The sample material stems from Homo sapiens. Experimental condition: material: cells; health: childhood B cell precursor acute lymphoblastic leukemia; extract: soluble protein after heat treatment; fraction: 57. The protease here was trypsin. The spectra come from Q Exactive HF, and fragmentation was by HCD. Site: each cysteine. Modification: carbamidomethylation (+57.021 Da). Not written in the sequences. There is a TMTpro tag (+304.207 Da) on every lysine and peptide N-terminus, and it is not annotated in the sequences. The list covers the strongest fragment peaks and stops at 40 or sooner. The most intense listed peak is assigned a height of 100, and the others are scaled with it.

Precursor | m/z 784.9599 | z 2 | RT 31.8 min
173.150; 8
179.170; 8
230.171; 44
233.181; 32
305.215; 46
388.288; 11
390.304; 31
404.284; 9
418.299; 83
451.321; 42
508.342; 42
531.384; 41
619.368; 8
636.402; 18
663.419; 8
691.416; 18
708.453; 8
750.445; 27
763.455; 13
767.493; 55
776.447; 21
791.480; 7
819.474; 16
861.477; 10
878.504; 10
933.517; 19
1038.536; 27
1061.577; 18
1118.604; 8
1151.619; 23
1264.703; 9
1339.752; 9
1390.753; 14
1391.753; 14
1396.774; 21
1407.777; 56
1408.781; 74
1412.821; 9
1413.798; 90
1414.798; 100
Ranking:
1. LLCQNQGK [99%]
Modifications: only the fixed ones
Precursor error: +3.3 ppm
Intensity explained: 47%
Cleavages seen: 7 of 7
Residues whose order the peaks leave open: none
Fragment assignments:
305.215 tag ion
390.304 a1
418.299 b1
451.321 y1
508.342 y2
531.384 b2
636.402 y3
663.419 a3
691.416 b3
750.445 y4
776.447 p-NH3²⁺
791.480 a4
819.474 b4
861.477 y5-NH3
878.504 y5
933.517 b5
1038.536 y6
1061.577 b6
1118.604 b7
1151.619 y7